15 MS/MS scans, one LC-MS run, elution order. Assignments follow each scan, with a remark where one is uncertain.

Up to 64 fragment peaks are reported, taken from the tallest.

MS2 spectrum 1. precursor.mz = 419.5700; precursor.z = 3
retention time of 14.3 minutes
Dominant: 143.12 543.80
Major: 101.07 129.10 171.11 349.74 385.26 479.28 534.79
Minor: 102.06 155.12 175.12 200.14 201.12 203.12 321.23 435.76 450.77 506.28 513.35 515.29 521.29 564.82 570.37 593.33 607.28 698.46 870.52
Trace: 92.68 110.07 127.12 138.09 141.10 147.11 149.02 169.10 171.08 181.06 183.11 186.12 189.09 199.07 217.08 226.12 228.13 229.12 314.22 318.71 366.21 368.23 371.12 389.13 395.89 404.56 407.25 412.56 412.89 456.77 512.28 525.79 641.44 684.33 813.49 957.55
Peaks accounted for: 175.12 y1 +R, 385.26 y3 +PL, 570.37 y4 +K(+57.02), 698.46 y5 +K, 349.74 y5^2, 813.49 y6 +D, 407.25 y6^2, 870.52 y7 +G, 435.76 y7^2, 957.55 y8 +S, 479.28 y8^2, 543.80 y9^2 +E, 593.33 y10^2 +V, 395.89 y10^3, 171.11 b2 +AV, 368.23 y3-17, 534.79 y9-18^2, 143.12 a2, 189.09 int ES-28, 199.07 int ES-18, 201.12 int VE-28, 217.08 int ES, 229.12 int VE, 314.22 int KK(+57.02), 389.13 int ESGD, 102.06 imm. E
Peptide call: AVESGDKK(+57.02)PLR
Posterior probability: 0.35
Other possibilities: AVESGDK(+57.02)KPLR - 0.35; AVESGD(+57.02)KKPLR - 0.05
Precursor neutral mass: 1255.688 Da

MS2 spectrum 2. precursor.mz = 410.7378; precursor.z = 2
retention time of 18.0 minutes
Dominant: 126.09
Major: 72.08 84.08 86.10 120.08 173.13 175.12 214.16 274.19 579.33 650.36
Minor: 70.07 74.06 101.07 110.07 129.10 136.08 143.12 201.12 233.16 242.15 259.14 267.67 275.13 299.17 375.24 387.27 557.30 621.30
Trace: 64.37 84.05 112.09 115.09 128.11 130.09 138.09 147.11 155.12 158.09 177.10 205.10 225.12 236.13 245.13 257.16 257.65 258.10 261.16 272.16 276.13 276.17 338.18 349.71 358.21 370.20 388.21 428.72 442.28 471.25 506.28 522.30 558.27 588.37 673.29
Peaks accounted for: 175.12 y1 +R, 276.17 y2 +T, 375.24 y3 +V, 522.30 y4 +F, 579.33 y5 +G, 650.36 y6 +A, 242.15 b2 +K(+42.01)A, 299.17 b3 +G, 158.09 y1-17, 259.14 y2-17, 358.21 y3-17, 225.12 b2-17, 143.12 a1, 214.16 a2, 276.13 int AGF, 72.08 imm. V, 74.06 imm. T, 112.09 imm. R-17, 120.08 imm. F, 126.09 imm. K(ac)-17
Peptide call: K(+42.01)AGFVTR
Posterior probability: 0.90
Modified residues: acetylation on K1 | Chemical formula: C37H61N11O10 | Theoretical neutral mass: 819.4603 Da | Matched intensity: 53% | Cleavages seen: 6 of 6 | Precursor neutral mass: 819.461 Da

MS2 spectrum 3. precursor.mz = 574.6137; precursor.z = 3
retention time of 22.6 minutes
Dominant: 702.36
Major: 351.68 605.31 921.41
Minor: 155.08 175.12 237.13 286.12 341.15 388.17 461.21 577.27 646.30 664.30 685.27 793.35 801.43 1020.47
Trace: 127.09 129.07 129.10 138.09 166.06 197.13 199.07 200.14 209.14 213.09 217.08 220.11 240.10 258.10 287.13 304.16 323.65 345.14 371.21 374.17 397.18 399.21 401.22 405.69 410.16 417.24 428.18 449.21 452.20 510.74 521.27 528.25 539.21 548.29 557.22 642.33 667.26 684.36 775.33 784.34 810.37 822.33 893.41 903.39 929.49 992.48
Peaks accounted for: 175.12 y1 +R, 304.16 y2 +E, 417.24 y3 +I, 548.29 y4 +M, 605.31 y5 +G, 702.36 y6 +P, 351.68 y6^2, 801.43 y7 +V, 401.22 y7^2, 929.49 y8 +Q, 237.13 b2 +VH, 449.21 b4 +PD, 577.27 b5 +Q, 664.30 b6 +S, 793.35 b7 +E, 397.18 b7^2, 921.41 b8 +Q, 461.21 b8^2, 1020.47 b9 +V, 510.74 b9^2, 287.13 y2-17, 646.30 b6-18, 323.65 b6-18^2, 775.33 b7-18, 388.17 b7-18^2, 903.39 b8-18, 452.20 b8-18^2, 209.14 a2, 893.41 a8, 992.48 a9, 127.09 int PG-28, 155.08 int PG, 197.13 int VP, 199.07 int SE-18, 213.09 int PD, 217.08 int SE, 286.12 int PGM, 341.15 int PDQ, 345.14 int QSE, 374.17 int MIE, 399.21 int PGMI, 428.18 int PDQS, 528.25 int PGMIE, 557.22 int PDQSE
Peptide call: VHPDQSEQVPGMIER
Posterior probability: 0.99
Modified residues: none | Chemical formula: C72H116N22O25S | Theoretical neutral mass: 1720.8203 Da | Matched intensity: 87% | Cleavages seen: 12 of 14 | Precursor neutral mass: 1720.819 Da

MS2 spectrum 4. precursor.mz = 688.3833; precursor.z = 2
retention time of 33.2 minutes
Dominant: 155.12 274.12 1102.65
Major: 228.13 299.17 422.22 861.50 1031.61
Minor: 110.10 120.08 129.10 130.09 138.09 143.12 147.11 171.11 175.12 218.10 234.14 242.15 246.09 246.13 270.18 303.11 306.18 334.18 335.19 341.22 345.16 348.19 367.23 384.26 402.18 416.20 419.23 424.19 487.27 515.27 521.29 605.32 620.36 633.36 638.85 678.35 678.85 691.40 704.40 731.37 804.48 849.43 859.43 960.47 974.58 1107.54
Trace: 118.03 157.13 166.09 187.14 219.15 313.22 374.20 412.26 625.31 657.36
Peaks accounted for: 147.11 y1 +K, 234.14 y2 +S, 335.19 y3 +T, 422.22 y4 +S, 521.29 y5 +V, 620.36 y6 +V, 691.40 y7 +A, 804.48 y8 +I, 861.50 y9 +G, 974.58 y10 +L, 1031.61 y11 +G, 1102.65 y12 +A, 274.12 b2 +(+43.01)-VM, 345.16 b3 +A, 402.18 b4 +G, 515.27 b5 +L, 129.10 y1-18, 130.09 y1-17, 246.13 a2, 487.27 a5, 143.12 int GL-28, 171.11 int GL, 228.13 int GLG, 242.15 int AGL, 270.18 int AVV, 299.17 int AGLG, 341.22 int GLGI
Peptide call: (+43.01)-VMAGLGIAVVSTSK
Posterior probability: 0.45
Precursor neutral mass: 1374.752 Da

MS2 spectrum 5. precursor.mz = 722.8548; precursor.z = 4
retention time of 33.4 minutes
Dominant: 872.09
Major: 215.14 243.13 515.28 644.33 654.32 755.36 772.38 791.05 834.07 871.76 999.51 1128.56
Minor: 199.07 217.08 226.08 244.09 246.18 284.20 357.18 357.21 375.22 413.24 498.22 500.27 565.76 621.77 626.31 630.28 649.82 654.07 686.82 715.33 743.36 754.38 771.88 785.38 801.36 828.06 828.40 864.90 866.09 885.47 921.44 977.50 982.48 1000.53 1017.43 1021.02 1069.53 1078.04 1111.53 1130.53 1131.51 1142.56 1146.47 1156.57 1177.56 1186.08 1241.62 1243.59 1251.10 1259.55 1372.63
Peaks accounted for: 246.18 y2 +VK, 375.22 y3 +E, 1130.53 y19^2, 284.20 b3 +AVI, 413.24 b4 +E, 500.27 b5 +S, 743.36 b7 +EN, 715.33 b13^2, 771.88 b14^2 +L, 921.44 b16^2 +LE(+57.02), 357.21 y3-18, 1021.02 y17-18^2, 1186.08 y20-18^2
Peptide call: AVIESENSAERDQLLE(+57.02)NLQEGMEVK
Posterior probability: 0.15
Other possibilities: AVIESENSAERDQLLENLQE(+57.02)GMEVK - 0.10; AVIESENSAERDQLLENLQEGM(+57.02)EVK - 0.10
Precursor neutral mass: 2887.390 Da

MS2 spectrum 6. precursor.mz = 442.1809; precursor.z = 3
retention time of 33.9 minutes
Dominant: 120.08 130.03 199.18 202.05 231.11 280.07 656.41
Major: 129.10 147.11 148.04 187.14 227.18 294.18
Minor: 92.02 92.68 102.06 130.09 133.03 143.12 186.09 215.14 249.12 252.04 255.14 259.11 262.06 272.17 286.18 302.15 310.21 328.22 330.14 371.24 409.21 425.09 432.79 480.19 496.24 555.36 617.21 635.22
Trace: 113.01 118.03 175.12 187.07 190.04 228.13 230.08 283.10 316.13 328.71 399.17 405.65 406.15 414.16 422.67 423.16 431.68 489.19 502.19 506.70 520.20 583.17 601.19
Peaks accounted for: 147.11 y1 +K, 294.18 y2 +F, 409.21 y3 +D, 496.24 y4 +S, 635.22 y5 +D(+23.96), 431.68 y7^2 +NL, 489.19 y8^2 +D, 399.17 y10^3 +FA, 129.10 y1-18, 130.09 y1-17, 617.21 y5-18, 422.67 y7-18^2, 423.16 y7-17^2, 480.19 y8-18^2, 259.11 b2-18, 330.14 b3-18, 102.06 a1, 249.12 a2, 120.08 imm. F
Peptide call: EFADNLDSDFK with an aluminium ion in place of three protons (+23.958 Da) (unlocalised)
Posterior probability: 0.90
Precursor neutral mass: 1323.521 Da

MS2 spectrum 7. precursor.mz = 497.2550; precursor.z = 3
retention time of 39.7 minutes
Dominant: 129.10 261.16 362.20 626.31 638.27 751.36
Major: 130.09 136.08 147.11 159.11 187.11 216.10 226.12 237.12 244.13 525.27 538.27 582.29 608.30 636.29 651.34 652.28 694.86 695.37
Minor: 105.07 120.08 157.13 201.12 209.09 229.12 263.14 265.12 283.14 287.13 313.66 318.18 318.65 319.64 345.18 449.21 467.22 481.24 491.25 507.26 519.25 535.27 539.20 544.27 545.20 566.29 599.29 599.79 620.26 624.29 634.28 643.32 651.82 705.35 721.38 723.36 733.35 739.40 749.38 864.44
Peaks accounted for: 147.11 y1 +K, 261.16 y2 +N, 362.20 y3 +T, 525.27 y4 +Y, 263.14 y4^2, 626.31 y5 +T, 313.66 y5^2, 739.40 y6 +L, 187.11 b2 +VS, 638.27 b6, 751.36 b7 +I, 864.44 b8 +L, 129.10 y1-18, 130.09 y1-17, 244.13 y2-17, 345.18 y3-17, 507.26 y4-18, 608.30 y5-18, 544.27 y9-17^2, 643.32 y11-18^2, 620.26 b6-18, 733.35 b7-18, 159.11 a2, 723.36 a7, 491.25 p-18^3, 216.10 int SQ, 237.12 int TY-28, 265.12 int TY, 287.13 int SQA, 136.08 imm. Y
Peptide call: VSQALDILTYTNK plus an aluminium ion in place of three protons (+23.958 Da), site not determined
Posterior probability: 0.90
Precursor neutral mass: 1488.743 Da

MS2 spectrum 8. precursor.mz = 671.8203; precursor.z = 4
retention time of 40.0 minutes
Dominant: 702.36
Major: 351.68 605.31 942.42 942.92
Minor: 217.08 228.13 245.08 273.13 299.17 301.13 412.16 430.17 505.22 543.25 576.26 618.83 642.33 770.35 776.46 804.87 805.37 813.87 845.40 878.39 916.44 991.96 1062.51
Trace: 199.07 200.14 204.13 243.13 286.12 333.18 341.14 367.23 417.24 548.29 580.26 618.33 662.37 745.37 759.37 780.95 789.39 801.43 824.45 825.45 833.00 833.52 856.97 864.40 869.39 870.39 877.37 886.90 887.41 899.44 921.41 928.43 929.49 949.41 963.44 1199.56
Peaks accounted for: nothing assigned
Peptide call: no confident match
Precursor neutral mass: 2683.252 Da

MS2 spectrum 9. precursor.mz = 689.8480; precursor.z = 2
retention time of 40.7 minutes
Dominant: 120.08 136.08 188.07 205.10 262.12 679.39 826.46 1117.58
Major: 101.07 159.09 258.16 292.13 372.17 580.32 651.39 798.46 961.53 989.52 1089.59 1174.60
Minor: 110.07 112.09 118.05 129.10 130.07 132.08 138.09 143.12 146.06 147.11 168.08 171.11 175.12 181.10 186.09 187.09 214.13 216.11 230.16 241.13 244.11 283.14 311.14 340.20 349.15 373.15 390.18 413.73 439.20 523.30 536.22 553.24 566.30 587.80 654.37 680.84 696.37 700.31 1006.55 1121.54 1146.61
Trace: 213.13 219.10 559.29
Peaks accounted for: 205.10 y1 +W, 262.12 y2 +G, 390.18 y3 +Q, 553.24 y4 +Y, 700.31 y5 +F, 1121.54 y10, 258.16 b2 +RT, 523.30 b5 +PPA, 580.32 b6 +G, 679.39 b7 +V, 340.20 b7^2, 826.46 b8 +F, 413.73 b8^2, 989.52 b9 +Y, 1117.58 b10 +Q, 559.29 b10^2, 1174.60 b11 +G, 587.80 b11^2, 187.09 y1-18, 244.11 y2-18, 372.17 y3-18, 373.15 y3-17, 536.22 y4-17, 241.13 b2-17, 230.16 a2, 651.39 a7, 798.46 a8, 961.53 a9, 1089.59 a10, 1146.61 a11, 680.84 p-18^2, 186.09 int QG, 283.14 int FY-28, 292.13 int YQ, 311.14 int FY, 349.15 int YQG, 439.20 int FYQ, 101.07 imm. Q, 112.09 imm. R-17, 120.08 imm. F, 136.08 imm. Y, 159.09 imm. W
Peptide call: RTPPAGVFYQGW
Posterior probability: 0.99
Modified residues: none | Chemical formula: C66H91N17O16 | Theoretical neutral mass: 1377.6830 Da | Matched intensity: 82% | Cleavages seen: 8 of 11 | Precursor neutral mass: 1377.681 Da

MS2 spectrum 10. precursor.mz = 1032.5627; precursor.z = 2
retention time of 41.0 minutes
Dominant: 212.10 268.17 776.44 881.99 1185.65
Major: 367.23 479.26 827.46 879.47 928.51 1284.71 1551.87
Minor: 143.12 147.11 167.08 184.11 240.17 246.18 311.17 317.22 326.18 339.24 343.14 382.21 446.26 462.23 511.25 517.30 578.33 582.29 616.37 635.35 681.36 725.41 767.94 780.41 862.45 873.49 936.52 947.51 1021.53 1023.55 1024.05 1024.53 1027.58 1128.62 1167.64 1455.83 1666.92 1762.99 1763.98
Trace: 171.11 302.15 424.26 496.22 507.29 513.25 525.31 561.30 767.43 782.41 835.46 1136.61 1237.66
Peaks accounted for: 147.11 y1 +K, 246.18 y2 +V, 317.22 y3 +A, 446.26 y4 +E, 517.30 y5 +A, 616.37 y6 +V, 827.46 y8 +PN, 928.51 y9 +T, 1027.58 y10 +V, 1128.62 y11 +T, 1185.65 y12 +G, 1284.71 y13 +V, 1551.87 y15 +PK(+42.01), 776.44 y15^2, 1762.99 y17 +PN, 881.99 y17^2, 947.51 y18^2 +M, 171.11 b2 +GL, 302.15 b3 +M, 513.25 b5 +PN, 780.41 b7 +PK(+42.01), 879.47 b8 +V, 1136.61 b11 +GTV, 1237.66 b12 +T, 1167.64 y12-18, 767.43 y15-18^2, 496.22 b5-17, 862.45 b8-17, 143.12 a2, 1023.55 p-18^2, 1024.05 p-17^2, 184.11 int PN-28, 212.10 int PN, 240.17 int PK(+42.01)-28, 268.17 int PK(+42.01), 311.17 int PNV, 343.14 int MPN, 367.23 int PK(+42.01)V, 382.21 int NPK(+42.01), 424.26 int PK(+42.01)VG, 479.26 int PNPK(+42.01), 511.25 int PNVAE, 525.31 int PK(+42.01)VGT, 578.33 int PNPK(+42.01)V, 582.29 int PNVAEA, 635.35 int PNPK(+42.01)VG, 767.94 y15-18^2+i, 1763.98 y17+i
Peptide call: GLMPNPK(+42.01)VGTVTPNVAEAVK
Posterior probability: 0.90
Modified residues: acetylation on K7 | Chemical formula: C91H154N24O28S | Theoretical neutral mass: 2063.1085 Da | Matched intensity: 90% | Cleavages seen: 15 of 19 | Precursor neutral mass: 2063.111 Da

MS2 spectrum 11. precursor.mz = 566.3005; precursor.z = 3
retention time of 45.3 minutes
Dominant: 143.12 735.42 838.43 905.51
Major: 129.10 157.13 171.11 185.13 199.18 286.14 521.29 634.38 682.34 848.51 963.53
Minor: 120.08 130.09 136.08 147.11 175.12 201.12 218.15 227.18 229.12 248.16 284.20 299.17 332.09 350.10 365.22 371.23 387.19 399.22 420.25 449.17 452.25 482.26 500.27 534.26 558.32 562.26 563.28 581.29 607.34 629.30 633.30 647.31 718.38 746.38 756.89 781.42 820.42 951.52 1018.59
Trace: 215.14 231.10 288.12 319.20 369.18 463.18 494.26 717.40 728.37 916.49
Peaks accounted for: 147.11 y1 +K, 248.16 y2 +T, 452.25 y4 +GF, 581.29 y5 +E, 682.34 y6 +T, 781.42 y7 +V, 838.43 y8 +G, 951.52 y9 +I, 756.89 y14^2, 185.13 b2 +AL, 500.27 b5 +LN(+0.98)S, 647.31 b6 +M(+15.99), 746.38 b7 +V, 916.49 b9 +IG, 129.10 y1-18, 130.09 y1-17, 563.28 y5-18, 820.42 y8-18, 482.26 b5-18, 629.30 b6-18, 728.37 b7-18, 157.13 a2, 718.38 a7, 288.12 int TEG, 332.09 int N(+0.98)SM(+15.99)-18, 350.10 int N(+0.98)SM(+15.99), 371.23 int IGVT, 387.19 int GVTE, 449.17 int N(+0.98)SM(+15.99)V, 120.08 imm. F
Peptide call: ALLN(+0.98)SM(+15.99)VIGVTEGFTK
Posterior probability: 0.95
Modified residues: deamidation on N4 and oxidation on M6 | Chemical formula: C75H125N17O25S | Theoretical neutral mass: 1695.8753 Da | Matched intensity: 43% | Cleavages seen: 11 of 15 | Precursor neutral mass: 1695.880 Da

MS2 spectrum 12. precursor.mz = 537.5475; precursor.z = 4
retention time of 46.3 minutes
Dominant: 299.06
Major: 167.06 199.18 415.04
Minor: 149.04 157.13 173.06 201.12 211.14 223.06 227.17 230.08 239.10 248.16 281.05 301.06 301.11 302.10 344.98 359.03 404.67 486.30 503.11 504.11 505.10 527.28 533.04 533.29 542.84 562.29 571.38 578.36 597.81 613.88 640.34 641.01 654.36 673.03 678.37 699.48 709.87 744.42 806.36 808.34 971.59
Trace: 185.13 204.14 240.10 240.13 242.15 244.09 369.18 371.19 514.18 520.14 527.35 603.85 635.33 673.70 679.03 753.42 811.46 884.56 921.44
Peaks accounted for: 248.16 y2 +TK, 571.38 y5 +PLI, 699.48 y6 +K, 884.56 y8 +GQ, 971.59 y9 +S, 486.30 y9^2, 542.84 y10^2 +I, 578.36 y11^2 +A, 613.88 y12^2 +A, 641.01 y19^3, 227.17 b2 +LL, 527.28 b5 +DNA, 808.34 b8 +AAD(+23.96), 921.44 b9 +L, 199.18 a2, 533.04 p-18^4, 533.29 p-17^4, 301.11 int DNA
Peptide call: LLDNAAADLAAISGQKPLITK and an aluminium ion in place of three protons (+23.958 Da), position not fixed by the fragments
Posterior probability: 0.90
Precursor neutral mass: 2146.161 Da

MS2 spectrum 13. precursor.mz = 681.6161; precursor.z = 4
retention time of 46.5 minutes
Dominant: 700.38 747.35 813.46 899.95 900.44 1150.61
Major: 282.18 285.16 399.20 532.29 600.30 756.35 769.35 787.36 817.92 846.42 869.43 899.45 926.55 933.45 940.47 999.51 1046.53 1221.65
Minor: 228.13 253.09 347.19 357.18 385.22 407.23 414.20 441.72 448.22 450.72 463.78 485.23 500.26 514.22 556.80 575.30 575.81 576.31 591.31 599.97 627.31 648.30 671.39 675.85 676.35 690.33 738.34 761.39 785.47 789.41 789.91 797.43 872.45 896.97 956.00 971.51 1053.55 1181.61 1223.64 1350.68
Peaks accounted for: 399.20 y3 +HDK, 627.31 y5 +LD, 756.35 y6 +E, 869.43 y7 +I, 940.47 y8 +A, 1053.55 y9 +L, 1150.61 y10 +P, 575.81 y10^2, 1221.65 y11 +A, 1350.68 y12 +E, 675.85 y12^2, 789.41 y14^2 +GK(+42.01), 817.92 y15^2 +G, 899.45 y16^2 +Y, 599.97 y16^3, 956.00 y17^2 +I, 385.22 b4, 532.29 b5 +F, 700.38 b7 +PA, 813.46 b8 +I, 407.23 b8^2, 926.55 b9 +I, 463.78 b9^2, 738.34 y6-18, 785.47 a8, 228.13 int GK(+42.01), 253.09 int DH, 282.18 int PAI, 285.16 int GGK(+42.01), 357.18 int GK(+42.01)E, 414.20 int GGK(+42.01)E, 448.22 int YGGK(+42.01), 576.31 y10^2+i, 600.30 y16^3+i, 676.35 y12^2+i, 789.91 y14^2+i, 899.95 y16^2+i
Peptide call: AANKFPAIIYGGK(+42.01)EAPLAIELDHDK
Posterior probability: 0.90
Modified residues: acetylation on K13 | Chemical formula: C125H195N31O37 | Theoretical neutral mass: 2722.4330 Da | Matched intensity: 62% | Cleavages seen: 16 of 24 | Precursor neutral mass: 2722.435 Da

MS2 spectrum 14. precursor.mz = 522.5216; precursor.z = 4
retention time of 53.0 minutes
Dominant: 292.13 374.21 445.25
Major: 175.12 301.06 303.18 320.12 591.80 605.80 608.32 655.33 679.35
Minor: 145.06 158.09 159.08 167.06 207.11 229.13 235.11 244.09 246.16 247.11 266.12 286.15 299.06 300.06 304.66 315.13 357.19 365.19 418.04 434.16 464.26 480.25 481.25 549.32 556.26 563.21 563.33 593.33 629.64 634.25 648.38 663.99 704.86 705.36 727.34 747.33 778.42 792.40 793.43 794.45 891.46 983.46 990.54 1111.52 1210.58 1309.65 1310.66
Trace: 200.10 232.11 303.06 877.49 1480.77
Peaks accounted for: 175.12 y1 +R, 246.16 y2 +A, 303.18 y3 +G, 374.21 y4 +A, 445.25 y5 +A, 608.32 y6 +Y, 304.66 y6^2, 679.35 y7 +A, 778.42 y8 +V, 877.49 y9 +V, 320.12 b2 +(+57.02)-DF, 434.16 b3 +N, 563.21 b4 +E, 634.25 b5 +A, 747.33 b6 +L, 983.46 b8 +VH, 1111.52 b9 +Q, 556.26 b9^2, 1210.58 b10 +V, 605.80 b10^2, 1309.65 b11 +V, 655.33 b11^2, 704.86 b12^2 +V, 158.09 y1-17, 229.13 y2-17, 286.15 y3-17, 357.19 y4-17, 145.06 a1, 292.13 a2, 200.10 int AAG, 207.11 int AY-28, 235.11 int AY, 244.09 int NE, 266.12 int HQ, 315.13 int NEA, 464.26 int VHQV, 705.36 b12^2+i, 1310.66 b11+i
Peptide call: (+57.02)-DFNEALVHQVVVAYAAGAR
Posterior probability: 0.55
Other possibilities: D(+57.02)FNEALVHQVVVAYAAGAR - 0.15
Precursor neutral mass: 2086.057 Da

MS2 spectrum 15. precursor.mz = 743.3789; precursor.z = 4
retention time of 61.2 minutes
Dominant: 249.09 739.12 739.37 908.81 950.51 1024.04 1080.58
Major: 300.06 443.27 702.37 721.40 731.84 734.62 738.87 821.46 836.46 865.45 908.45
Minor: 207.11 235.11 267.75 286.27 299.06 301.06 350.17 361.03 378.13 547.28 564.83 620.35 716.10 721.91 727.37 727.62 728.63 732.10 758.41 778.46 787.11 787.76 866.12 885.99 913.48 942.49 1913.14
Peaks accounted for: 443.27 y8^2, 721.40 y12^2, 821.46 y14^2 +SL, 885.99 y15^2 +E, 950.51 y16^2 +E, 1024.04 y17^2 +F, 1080.58 y18^2 +L, 787.11 y20^3 +AQ, 249.09 b2 +M(+15.99)T, 378.13 b3 +E, 738.87 p-18^4, 739.12 p-17^4, 207.11 int SF-28, 235.11 int SF, 739.37 p-17^4+i
Peptide call: M(+15.99)TESFAQLFEESLK(+57.02)EIETRPGSIVR
Posterior probability: 0.15
Other possibilities: M(+15.99)TESFAQLFEESLKE(+57.02)IETRPGSIVR - 0.10; M(+15.99)TESFAQLFEESLKEIE(+57.02)TRPGSIVR - 0.10
Precursor neutral mass: 2969.486 Da

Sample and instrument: Proteins were cut into peptides with trypsin. Fragmentation was done with HCD.